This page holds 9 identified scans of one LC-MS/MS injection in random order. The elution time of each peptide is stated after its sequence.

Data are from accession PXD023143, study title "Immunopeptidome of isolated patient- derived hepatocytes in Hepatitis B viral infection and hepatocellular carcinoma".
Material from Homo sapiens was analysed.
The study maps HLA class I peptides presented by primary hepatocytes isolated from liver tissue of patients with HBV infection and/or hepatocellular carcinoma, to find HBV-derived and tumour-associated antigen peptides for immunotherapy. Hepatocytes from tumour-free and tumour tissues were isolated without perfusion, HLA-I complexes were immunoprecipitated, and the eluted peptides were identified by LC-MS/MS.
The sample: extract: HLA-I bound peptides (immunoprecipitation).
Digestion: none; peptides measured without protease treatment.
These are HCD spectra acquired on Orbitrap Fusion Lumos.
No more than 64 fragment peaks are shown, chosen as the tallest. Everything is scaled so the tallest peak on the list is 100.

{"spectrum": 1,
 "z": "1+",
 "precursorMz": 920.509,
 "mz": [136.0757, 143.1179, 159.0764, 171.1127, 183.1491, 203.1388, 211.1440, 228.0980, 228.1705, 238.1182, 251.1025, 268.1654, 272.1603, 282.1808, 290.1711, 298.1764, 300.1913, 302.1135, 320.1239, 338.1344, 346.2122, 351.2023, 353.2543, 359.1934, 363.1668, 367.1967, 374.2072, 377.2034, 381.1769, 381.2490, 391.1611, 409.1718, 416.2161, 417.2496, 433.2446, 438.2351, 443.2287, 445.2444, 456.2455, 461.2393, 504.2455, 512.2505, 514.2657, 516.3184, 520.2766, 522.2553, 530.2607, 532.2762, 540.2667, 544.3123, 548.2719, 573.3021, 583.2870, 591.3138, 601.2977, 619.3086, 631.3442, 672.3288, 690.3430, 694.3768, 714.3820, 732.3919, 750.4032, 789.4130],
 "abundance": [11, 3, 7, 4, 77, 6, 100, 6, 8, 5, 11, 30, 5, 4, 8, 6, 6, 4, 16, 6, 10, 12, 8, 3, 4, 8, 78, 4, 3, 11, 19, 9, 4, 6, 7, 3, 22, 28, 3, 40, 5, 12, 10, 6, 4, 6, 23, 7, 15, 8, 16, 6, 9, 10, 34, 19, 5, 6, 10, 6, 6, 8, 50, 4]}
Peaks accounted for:
m/z 203.1388: y2 +AL
m/z 290.1711: y3 +S
m/z 377.2034: y4 +S
m/z 540.2667: y5 +Y
m/z 750.4032: y7 +PI
m/z 171.1127: b2 +AV
m/z 268.1654: b3 +P
m/z 381.2490: b4 +I
m/z 544.3123: b5 +Y
m/z 631.3442: b6 +S
m/z 789.4130: b8 +SA
m/z 272.1603: y3-H2O
m/z 359.1934: y4-H2O
m/z 522.2553: y5-H2O
m/z 732.3919: y7-H2O
m/z 143.1179: a2
m/z 353.2543: a4
m/z 516.3184: a5
m/z 136.0757: Y immonium
Peptide: AVPIYSSAL
Match confidence: almost certain, 99%
Close rivals: none
Recorded at 69.2 min

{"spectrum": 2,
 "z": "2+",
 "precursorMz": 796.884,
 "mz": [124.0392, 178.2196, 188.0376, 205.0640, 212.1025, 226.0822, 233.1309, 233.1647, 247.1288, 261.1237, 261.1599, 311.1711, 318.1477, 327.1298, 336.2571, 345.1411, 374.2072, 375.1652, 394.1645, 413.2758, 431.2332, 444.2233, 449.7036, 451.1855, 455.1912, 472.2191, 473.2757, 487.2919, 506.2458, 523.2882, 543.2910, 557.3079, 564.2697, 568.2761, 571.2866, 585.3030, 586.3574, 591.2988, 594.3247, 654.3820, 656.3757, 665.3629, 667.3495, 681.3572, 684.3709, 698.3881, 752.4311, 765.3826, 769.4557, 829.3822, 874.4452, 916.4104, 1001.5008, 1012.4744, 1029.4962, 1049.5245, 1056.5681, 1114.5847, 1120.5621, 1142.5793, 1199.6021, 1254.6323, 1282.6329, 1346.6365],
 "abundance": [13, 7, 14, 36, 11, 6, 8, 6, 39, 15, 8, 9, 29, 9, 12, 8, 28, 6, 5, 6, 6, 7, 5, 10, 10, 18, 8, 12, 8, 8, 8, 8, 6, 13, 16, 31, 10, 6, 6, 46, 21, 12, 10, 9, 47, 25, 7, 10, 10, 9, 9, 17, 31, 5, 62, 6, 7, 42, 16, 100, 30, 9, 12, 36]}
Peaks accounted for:
m/z 247.1288: y2 +ID
m/z 394.1645: y3 +M(+15.99)
m/z 451.1855: y4 +G
m/z 564.2697: y5 +I
m/z 1049.5245: y9
m/z 1120.5621: y10 +A
m/z 345.1411: b3 +(+42.01)-SNT
m/z 829.3822: b7
m/z 916.4104: b8 +S
m/z 1029.4962: b9 +I
m/z 1142.5793: b10 +I
m/z 1199.6021: b11 +G
m/z 1346.6365: b12 +M(+15.99)
m/z 1056.5681: y10-CH4SO
m/z 226.0822: b2-H2O
m/z 327.1298: b3-H2O
m/z 455.1912: b4-H2O
m/z 449.7036: b8-H2O(2+)
m/z 1012.4744: b9-NH3
m/z 506.2458: b9-H2O(2+)
m/z 591.2988: b11-H2O(2+)
m/z 1282.6329: b12-CH4SO
m/z 1001.5008: a9
m/z 1114.5847: a10
m/z 318.1477: internal-IGM(+15.99)
m/z 431.2332: internal-IIGM(+15.99)
m/z 444.2233: internal-AERS
Peptide: (+42.01)-SNTQAERSIIGM(+15.99)ID
Match confidence: almost certain, 99%
Close rivals: none
Recorded at 68.2 min

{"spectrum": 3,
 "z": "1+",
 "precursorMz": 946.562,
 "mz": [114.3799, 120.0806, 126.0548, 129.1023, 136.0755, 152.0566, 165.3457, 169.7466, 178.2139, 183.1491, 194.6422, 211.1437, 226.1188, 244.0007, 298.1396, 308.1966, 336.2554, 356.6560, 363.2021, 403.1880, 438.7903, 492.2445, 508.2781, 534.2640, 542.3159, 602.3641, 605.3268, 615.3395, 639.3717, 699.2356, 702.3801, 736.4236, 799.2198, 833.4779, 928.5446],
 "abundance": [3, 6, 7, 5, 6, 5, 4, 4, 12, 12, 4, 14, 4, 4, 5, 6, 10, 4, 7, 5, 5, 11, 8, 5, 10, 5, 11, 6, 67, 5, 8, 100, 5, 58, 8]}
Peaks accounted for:
m/z 542.3159: y5
m/z 639.3717: y6 +P
m/z 736.4236: y7 +P
m/z 833.4779: y8 +P
m/z 211.1437: b2 +LP
m/z 308.1966: b3 +P
m/z 702.3801: b7
m/z 183.1491: a2
m/z 928.5446: precursor-H2O
m/z 298.1396: internal-PAE
m/z 363.2021: internal-PPPA
m/z 492.2445: internal-PPPAE
m/z 508.2781: internal-PPAEL
m/z 605.3268: internal-PPPAEL
Peptide: LPPPPAELL
Match confidence: almost certain, 99%
Close rivals: none
Recorded at 80.6 min

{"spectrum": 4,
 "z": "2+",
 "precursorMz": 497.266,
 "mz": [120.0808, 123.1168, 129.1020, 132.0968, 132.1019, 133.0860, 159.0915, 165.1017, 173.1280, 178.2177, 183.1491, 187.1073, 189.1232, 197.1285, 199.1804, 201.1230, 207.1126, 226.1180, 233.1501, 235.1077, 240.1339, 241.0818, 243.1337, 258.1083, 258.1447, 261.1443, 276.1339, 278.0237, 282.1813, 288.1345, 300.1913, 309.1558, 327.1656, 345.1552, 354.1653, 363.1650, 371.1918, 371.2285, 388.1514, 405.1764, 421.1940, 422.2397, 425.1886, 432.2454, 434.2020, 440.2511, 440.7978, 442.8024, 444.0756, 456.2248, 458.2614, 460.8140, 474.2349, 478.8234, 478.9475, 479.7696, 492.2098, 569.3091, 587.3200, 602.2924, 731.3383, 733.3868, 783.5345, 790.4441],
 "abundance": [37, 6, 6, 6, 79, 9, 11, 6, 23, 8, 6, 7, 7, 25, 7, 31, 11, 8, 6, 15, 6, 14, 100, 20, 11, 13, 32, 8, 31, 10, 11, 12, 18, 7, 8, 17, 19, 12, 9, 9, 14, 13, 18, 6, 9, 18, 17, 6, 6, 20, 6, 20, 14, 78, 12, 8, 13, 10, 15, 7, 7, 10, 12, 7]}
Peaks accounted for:
m/z 132.1019: y1 +L
m/z 261.1443: y2 +E
m/z 201.1230: b2 +IS
m/z 300.1913: b3 +V
m/z 371.2285: b4 +A
m/z 458.2614: b5 +S
m/z 733.3868: b7 +FQ
m/z 243.1337: y2-H2O
m/z 371.1918: y3-H2O
m/z 282.1813: b3-H2O
m/z 440.2511: b5-H2O
m/z 587.3200: b6-H2O
m/z 173.1280: a2
m/z 240.1339: internal-SVA-H2O
m/z 258.1447: internal-SVA
m/z 345.1552: internal-SFQ-H2O
m/z 363.1650: internal-SFQ
m/z 405.1764: internal-FQE
m/z 434.2020: internal-ASFQ
m/z 492.2098: internal-SFQE
m/z 120.0808: F immonium
Peptide: ISVASFQEL
Match confidence: almost certain, 99%
Close rivals: none
Recorded at 78.1 min

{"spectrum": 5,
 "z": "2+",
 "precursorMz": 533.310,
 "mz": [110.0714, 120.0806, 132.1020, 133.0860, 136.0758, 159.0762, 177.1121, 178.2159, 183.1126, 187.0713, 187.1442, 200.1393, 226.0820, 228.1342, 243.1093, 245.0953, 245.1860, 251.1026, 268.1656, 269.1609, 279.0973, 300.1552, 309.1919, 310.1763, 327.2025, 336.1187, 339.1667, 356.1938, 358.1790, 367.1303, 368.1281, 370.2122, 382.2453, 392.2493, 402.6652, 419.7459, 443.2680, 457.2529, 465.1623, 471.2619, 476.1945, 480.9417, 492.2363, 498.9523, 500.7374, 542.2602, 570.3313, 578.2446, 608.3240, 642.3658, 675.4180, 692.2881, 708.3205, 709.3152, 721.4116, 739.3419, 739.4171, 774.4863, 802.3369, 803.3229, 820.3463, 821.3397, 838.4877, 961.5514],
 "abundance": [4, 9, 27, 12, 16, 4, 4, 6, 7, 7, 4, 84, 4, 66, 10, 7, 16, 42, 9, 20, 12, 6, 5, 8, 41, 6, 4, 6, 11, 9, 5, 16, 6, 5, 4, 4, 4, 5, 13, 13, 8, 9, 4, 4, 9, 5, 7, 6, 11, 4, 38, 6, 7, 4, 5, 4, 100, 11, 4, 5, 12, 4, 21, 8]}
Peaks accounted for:
m/z 132.1020: y1 +L
m/z 269.1609: y2 +H
m/z 382.2453: y3 +I
m/z 642.3658: y5 +M(+15.99)I
m/z 739.4171: y6 +P
m/z 370.2122: y6(2+)
m/z 838.4877: y7 +V
m/z 419.7459: y7(2+)
m/z 228.1342: b2 +NL
m/z 327.2025: b3 +V
m/z 675.4180: y6-CH4SO
m/z 774.4863: y7-CH4SO
m/z 309.1919: b3-H2O
m/z 310.1763: b3-NH3
m/z 200.1393: a2
m/z 245.0953: internal-PM(+15.99)
m/z 358.1790: internal-PM(+15.99)I
m/z 471.2619: internal-PM(+15.99)II
m/z 608.3240: internal-PM(+15.99)IIH
m/z 110.0714: H immonium
Peptide: NLVPM(+15.99)IIHL
Match confidence: almost certain, 99%
Close rivals: none
Probably mixed in: DYGEINQLL/2 at m/z 532.77, with y2 245.1860, b2 279.0973, b3 336.1187, b4 465.1623, b5 578.2446, b6 692.2881, b7 820.3463
Recorded at 80.8 min

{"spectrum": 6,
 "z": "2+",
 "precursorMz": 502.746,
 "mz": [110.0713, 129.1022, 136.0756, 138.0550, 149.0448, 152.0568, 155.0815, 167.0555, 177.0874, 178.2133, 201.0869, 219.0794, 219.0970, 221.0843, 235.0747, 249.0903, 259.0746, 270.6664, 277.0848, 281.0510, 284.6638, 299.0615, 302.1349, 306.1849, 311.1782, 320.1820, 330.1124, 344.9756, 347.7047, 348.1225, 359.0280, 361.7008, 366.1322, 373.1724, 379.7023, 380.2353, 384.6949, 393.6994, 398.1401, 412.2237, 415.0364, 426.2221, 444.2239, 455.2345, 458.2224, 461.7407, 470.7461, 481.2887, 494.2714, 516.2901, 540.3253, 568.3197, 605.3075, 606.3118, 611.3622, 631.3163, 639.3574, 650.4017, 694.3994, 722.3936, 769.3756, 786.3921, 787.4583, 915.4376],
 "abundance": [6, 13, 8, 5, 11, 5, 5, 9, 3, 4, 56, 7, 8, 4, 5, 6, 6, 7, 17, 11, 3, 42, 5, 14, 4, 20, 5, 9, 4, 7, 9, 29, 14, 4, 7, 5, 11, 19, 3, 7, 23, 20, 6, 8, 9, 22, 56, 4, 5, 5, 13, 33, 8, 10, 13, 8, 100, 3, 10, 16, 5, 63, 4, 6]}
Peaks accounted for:
m/z 219.0970: y2 +EA
m/z 366.1322: y3 +M(+15.99)
m/z 455.2345: b4
m/z 568.3197: b5 +L
m/z 284.6638: b5(2+)
m/z 639.3574: b6 +A
m/z 320.1820: b6(2+)
m/z 786.3921: b7 +M(+15.99)
m/z 393.6994: b7(2+)
m/z 915.4376: b8 +E
m/z 458.2224: b8(2+)
m/z 201.0869: y2-H2O
m/z 302.1349: y3-CH4SO
m/z 348.1225: y3-H2O
m/z 373.1724: y4-CH4SO
m/z 311.1782: b6-H2O(2+)
m/z 722.3936: b7-CH4SO
m/z 384.6949: b7-H2O(2+)
m/z 540.3253: a5
m/z 611.3622: a6
m/z 470.7461: precursor-CH4SO(2+)
m/z 219.0794: internal-AM(+15.99)
m/z 249.0903: internal-M(+15.99)E-CO
m/z 259.0746: internal-M(+15.99)E-H2O
m/z 277.0848: internal-M(+15.99)E
m/z 481.2887: internal-PRNL
Peptide: SPRNLAM(+15.99)EA
Match confidence: almost certain, 99%
Close rivals: none
Recorded at 31.6 min

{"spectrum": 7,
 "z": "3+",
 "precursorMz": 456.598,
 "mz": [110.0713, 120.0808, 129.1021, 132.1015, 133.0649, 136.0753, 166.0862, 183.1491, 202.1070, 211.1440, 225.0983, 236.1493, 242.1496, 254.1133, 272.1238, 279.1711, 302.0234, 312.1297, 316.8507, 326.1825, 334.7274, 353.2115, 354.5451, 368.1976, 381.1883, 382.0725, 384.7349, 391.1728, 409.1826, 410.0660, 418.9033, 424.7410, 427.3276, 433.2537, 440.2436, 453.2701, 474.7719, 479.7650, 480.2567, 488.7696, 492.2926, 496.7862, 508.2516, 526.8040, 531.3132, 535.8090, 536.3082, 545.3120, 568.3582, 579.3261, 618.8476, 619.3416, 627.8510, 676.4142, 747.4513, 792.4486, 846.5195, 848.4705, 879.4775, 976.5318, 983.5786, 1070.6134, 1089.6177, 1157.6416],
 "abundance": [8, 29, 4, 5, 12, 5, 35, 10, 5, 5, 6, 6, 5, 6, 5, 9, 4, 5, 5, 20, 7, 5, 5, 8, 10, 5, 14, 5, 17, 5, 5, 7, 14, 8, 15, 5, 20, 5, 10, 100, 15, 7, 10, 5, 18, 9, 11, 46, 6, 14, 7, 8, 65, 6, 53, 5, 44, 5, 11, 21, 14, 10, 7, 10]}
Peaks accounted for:
m/z 166.0862: y1 +F
m/z 279.1711: y2 +I
m/z 676.4142: y5 +RLQ
m/z 747.4513: y6 +A
m/z 846.5195: y7 +V
m/z 983.5786: y8 +H
m/z 492.2926: y8(2+)
m/z 1070.6134: y9 +S
m/z 535.8090: y9(2+)
m/z 1157.6416: y10 +S
m/z 579.3261: y10(2+)
m/z 627.8510: y11(2+) +P
m/z 418.9033: y11(3+)
m/z 211.1440: b2 +LP
m/z 848.4705: b8
m/z 424.7410: b8(2+)
m/z 1089.6177: b10 +LQ
m/z 545.3120: b10(2+)
m/z 526.8040: y9-H2O(2+)
m/z 618.8476: y11-H2O(2+)
m/z 619.3416: y11-NH3(2+)
m/z 536.3082: b10-H2O(2+)
m/z 183.1491: a2
m/z 225.0983: internal-SH
m/z 242.1496: internal-LQ
m/z 254.1133: internal-PSS-H2O
m/z 272.1238: internal-PSS
m/z 312.1297: internal-SSH
m/z 409.1826: internal-PSSH
m/z 508.2516: internal-PSSHV
m/z 110.0713: H immonium
m/z 120.0808: F immonium
Peptide: LPSSHVARLQIF
Match confidence: almost certain, 98%
Close rivals: none
Recorded at 63.5 min

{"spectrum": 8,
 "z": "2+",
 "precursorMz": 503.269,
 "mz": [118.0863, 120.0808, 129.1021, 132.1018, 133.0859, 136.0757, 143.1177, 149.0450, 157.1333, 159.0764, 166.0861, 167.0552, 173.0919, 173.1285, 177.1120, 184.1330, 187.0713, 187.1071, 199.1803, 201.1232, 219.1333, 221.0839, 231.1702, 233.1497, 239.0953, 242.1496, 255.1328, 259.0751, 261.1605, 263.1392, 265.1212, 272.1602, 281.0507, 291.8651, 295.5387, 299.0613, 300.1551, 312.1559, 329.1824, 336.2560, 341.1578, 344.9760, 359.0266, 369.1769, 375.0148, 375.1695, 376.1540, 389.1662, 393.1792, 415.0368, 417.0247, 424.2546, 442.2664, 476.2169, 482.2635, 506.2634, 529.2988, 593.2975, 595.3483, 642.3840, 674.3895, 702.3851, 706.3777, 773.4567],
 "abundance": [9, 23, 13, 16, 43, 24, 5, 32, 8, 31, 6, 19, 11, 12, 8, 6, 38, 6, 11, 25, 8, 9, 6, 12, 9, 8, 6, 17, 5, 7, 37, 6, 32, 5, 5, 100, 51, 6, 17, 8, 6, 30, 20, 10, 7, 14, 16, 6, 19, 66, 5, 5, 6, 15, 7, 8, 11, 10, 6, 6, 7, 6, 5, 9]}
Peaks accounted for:
m/z 118.0863: y1 +V
m/z 265.1212: y2 +M(+15.99)
m/z 393.1792: y3 +Q
m/z 506.2634: y4 +L
m/z 593.2975: y5 +S
m/z 706.3777: y6 +I
m/z 187.0713: b2 +DA
m/z 300.1551: b3 +L
m/z 201.1232: y2-CH4SO
m/z 329.1824: y3-CH4SO
m/z 375.1695: y3-H2O
m/z 376.1540: y3-NH3
m/z 442.2664: y4-CH4SO
m/z 529.2988: y5-CH4SO
m/z 642.3840: y6-CH4SO
m/z 482.2635: b5-H2O
m/z 595.3483: b6-H2O
m/z 159.0764: a2
m/z 272.1602: a3
m/z 476.2169: internal-SLQM(+15.99)
Peptide: DALISLQM(+15.99)V
Match confidence: almost certain, 99%
Close rivals: none
Recorded at 77.5 min

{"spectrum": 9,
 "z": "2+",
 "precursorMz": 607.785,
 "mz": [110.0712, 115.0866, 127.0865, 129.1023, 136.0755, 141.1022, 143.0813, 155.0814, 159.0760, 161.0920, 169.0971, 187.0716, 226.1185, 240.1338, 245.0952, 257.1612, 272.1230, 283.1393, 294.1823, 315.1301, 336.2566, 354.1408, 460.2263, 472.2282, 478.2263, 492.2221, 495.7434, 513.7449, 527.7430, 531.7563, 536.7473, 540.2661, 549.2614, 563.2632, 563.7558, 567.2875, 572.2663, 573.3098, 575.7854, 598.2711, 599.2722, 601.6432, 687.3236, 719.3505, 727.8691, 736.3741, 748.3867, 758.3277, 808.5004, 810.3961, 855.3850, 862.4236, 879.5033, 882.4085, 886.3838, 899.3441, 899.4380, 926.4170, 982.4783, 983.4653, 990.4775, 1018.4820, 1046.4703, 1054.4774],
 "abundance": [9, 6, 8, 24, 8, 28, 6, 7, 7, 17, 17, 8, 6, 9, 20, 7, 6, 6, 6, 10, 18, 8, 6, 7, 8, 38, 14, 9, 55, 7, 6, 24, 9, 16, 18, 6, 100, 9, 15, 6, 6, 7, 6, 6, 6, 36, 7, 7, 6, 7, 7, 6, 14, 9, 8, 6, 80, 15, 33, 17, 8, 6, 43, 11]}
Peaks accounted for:
m/z 161.0920: y2 +AA
m/z 573.3098: y6
m/z 736.3741: y7 +Y
m/z 899.4380: y8 +Y
m/z 1046.4703: y9 +M(+15.99)
m/z 572.2663: y10(2+) +P
m/z 169.0971: b2 +AP
m/z 855.3850: b7
m/z 926.4170: b8 +A
m/z 1054.4774: b9 +Q
m/z 527.7430: b9(2+)
m/z 563.2632: b10(2+) +A
m/z 143.0813: y2-H2O
m/z 272.1230: y3-NH3
m/z 719.3505: y7-NH3
m/z 882.4085: y8-NH3
m/z 982.4783: y9-CH4SO
m/z 540.2661: y10-CH4SO(2+)
m/z 563.7558: y10-NH3(2+)
m/z 862.4236: b8-CH4SO
m/z 990.4775: b9-CH4SO
m/z 141.1022: a2
m/z 575.7854: precursor-CH4SO(2+)
m/z 599.2722: precursor-NH3(2+)
m/z 245.0952: internal-PM(+15.99)
m/z 136.0755: Y immonium
Peptide: APM(+15.99)YYRGAQAA
Match confidence: almost certain, 99%
Close rivals: none
Recorded at 35.2 min